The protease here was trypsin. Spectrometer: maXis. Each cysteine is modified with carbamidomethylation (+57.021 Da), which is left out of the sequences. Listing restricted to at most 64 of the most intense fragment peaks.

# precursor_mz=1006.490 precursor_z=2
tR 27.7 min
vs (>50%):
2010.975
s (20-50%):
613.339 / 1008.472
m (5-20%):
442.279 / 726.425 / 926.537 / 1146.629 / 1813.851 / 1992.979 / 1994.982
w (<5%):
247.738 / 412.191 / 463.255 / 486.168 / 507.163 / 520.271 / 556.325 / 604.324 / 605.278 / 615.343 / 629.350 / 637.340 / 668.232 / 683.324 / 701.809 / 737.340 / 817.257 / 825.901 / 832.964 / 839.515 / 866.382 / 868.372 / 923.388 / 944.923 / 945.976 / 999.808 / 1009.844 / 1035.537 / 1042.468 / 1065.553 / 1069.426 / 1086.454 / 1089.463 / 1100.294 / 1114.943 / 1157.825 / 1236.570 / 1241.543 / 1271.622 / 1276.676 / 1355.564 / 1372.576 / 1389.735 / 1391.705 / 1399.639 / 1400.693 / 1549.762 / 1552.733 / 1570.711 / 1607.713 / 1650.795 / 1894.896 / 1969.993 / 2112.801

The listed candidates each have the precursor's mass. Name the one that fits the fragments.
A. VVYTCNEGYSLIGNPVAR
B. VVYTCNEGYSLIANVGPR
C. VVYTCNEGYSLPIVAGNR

Answer: A
b and y ions with a match: 19 for A, 16 for B and 14 for C.

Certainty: 90%
Matched peaks:
y4	442.28
y5 +N	556.33
y6 +G	613.34
y7 +I	726.43
y8 +L	839.52
y9 +S	926.54
y11 +GY	1146.63
y13 +NE	1389.74
y14 +C	1549.76
y15 +T	1650.80
y15^2	825.90
y16 +Y	1813.85
b4	463.26
b6 +CN	737.34
b7 +E	866.38
b8 +G	923.39
b9 +Y	1086.45
b12 +SLI	1399.64
b14 +GN	1570.71
y17-H2O	1894.90
b5-H2O	605.28
b9-NH3	1069.43
b14-H2O	1552.73